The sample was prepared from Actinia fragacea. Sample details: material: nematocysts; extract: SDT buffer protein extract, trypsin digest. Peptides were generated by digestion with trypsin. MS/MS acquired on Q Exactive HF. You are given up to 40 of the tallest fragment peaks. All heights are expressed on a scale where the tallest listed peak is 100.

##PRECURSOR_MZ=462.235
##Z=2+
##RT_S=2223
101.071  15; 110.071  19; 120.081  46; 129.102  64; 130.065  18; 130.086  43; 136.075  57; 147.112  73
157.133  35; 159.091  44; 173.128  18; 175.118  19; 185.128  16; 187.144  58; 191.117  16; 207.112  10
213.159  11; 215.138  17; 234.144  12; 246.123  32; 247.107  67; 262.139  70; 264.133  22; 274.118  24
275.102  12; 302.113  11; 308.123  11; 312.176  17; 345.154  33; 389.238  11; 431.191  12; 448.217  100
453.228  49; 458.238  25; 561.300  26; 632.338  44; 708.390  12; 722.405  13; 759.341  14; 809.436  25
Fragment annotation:
y1	147.112
y2	262.139
y3	448.217
y4	561.300
y5	632.338
y1-H2O	129.102
y1-NH3	130.086
y3-NH3	431.191
b2-H2O	274.118
b2-NH3	275.102
b3-H2O	345.154
b4-H2O	458.238
b6-H2O	759.341
a1	101.071
a2	264.133
precursor-H2O²⁺	453.228
int AI-CO	157.133
int AI	185.128
int WD	302.113
imm. Y	136.075
imm. W	159.091
Candidate peptides:
#1 QYAIWDK (high)
PTMs: none
Molecular formula: C44H62N10O12
Share of listed intensity explained: 65%
Cleavages seen: 5 of 6
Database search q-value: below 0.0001
Observed mass: 922.455 Da
Order not shown by the fragments: Q1-Y2